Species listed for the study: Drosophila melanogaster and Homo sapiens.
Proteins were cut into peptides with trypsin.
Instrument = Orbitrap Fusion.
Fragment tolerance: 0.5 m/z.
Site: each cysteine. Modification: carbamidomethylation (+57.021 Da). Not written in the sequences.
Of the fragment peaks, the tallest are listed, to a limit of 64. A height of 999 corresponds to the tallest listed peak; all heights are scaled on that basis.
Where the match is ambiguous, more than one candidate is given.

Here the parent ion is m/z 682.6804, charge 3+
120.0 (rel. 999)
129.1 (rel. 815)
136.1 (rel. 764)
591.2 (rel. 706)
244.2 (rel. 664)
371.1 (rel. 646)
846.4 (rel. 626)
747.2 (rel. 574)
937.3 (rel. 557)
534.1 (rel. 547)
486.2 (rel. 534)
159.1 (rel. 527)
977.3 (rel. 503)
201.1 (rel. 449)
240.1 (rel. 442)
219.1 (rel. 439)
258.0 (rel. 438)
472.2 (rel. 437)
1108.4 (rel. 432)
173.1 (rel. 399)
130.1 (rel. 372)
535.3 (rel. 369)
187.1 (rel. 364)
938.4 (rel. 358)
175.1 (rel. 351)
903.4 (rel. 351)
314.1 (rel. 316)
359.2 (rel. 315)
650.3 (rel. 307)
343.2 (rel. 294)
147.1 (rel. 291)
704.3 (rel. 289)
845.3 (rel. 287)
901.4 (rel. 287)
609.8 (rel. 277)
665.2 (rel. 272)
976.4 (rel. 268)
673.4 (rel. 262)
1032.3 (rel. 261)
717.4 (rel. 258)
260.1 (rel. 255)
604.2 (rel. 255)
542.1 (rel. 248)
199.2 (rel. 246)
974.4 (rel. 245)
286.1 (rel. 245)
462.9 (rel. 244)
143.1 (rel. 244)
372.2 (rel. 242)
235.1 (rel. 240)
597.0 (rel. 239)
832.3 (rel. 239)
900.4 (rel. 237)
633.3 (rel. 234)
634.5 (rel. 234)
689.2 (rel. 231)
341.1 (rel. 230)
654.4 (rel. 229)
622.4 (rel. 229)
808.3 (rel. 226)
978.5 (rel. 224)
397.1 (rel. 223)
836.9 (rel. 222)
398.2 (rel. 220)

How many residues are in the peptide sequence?
Number of residues: 17.

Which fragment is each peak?
147.1 = y1, 244.2 = y2, 604.2 = y5, 717.4 = y6, 976.4 = y8, 900.4 = y15 2+, 974.4 = y16 2+, 808.3 = b7, 486.2 = b8 2+, 665.2 = b11 2+, 129.1 = y1-H2O, 341.1 = y3-NH3, 219.1 = a2, 845.3 = y7 or b14 2+, 120.0 = immonium F, 136.1 = immonium Y

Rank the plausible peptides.
1. VFEGHTHYVMQIVFNPK, 99%

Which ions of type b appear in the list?
b7, b8 and b11.

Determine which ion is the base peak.
Ion: immonium F. m/z: 120.0. Corresponds to the immonium ion of phenylalanine.

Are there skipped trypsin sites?
No missed cleavages.